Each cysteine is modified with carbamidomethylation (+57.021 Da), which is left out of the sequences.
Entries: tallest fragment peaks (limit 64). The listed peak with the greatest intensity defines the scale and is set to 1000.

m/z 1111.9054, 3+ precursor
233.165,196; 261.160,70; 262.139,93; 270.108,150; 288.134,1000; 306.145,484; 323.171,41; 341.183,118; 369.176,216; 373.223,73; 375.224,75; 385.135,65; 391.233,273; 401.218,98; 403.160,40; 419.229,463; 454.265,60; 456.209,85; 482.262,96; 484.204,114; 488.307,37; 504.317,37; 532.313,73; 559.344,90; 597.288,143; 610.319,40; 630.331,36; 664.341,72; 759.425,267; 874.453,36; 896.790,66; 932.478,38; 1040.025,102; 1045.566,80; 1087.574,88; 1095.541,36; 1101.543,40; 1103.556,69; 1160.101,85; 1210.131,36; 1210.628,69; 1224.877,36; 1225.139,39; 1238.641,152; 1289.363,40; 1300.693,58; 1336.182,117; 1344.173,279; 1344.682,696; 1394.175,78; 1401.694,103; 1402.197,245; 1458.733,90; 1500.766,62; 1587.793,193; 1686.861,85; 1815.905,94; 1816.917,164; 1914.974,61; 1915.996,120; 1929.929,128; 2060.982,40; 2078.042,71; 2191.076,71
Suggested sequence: GTFIIDPDGVIQYVEVSAENVGRN(deam)AEALIDK (firm, 98%)
PTMs: deamidation on N24
Molecular formula: C147H233N37O51
Calculated mass: 3332.6776 Da
Precursor mass error: +5.0 ppm
Bonds covered: 20 of 30
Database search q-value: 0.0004
From protein: Alkyl hydroperoxide reductase C (Cthe_1965, A3DGV4)
Precursor neutral mass: 3332.694 Da
Fragment assignments: 262.139: y2 | 375.224: y3 | 488.307: y4 | 559.344: y5 | 759.425: y7 | 874.453: y8 | 1087.574: y10 | 1300.693: y12 | 1500.766: y14 | 1587.793: y15 | 1686.861: y16 | 1815.905: y17 | 1914.974: y18 | 2078.042: y19 | 1103.556: y20++ | 1160.101: y21++ | 1344.173: y25++ | 1401.694: y26++ | 306.145: b3 | 419.229: b4 | 532.313: b5 | 288.134: b3-H2O | 401.218: b4-H2O | 1238.641: b12-H2O | 391.233: a4 | 504.317: a5 | 233.165: int. FI-CO | 261.160: int. FI | 270.108: int. PDG | 369.176: int. PDGV | 385.135: int. DPDG | 482.262: int. PDGVI | 610.319: int. PDGVIQ | 1344.682: y25++ M+1 | 1402.197: y26++ M+1 | 1816.917: y17 M+1

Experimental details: Sample conditions: organism: SEM1b microbial consortium (Ruminiclostridium thermocellum, Coprothermobacter proteolyticus, Methanothermobacter thermautotrophicus and others); material: cells from culture; medium: spruce cellulose medium; time: 13 h. The digesting enzyme was trypsin. Instrument and fragmentation method: Q Exactive, HCD.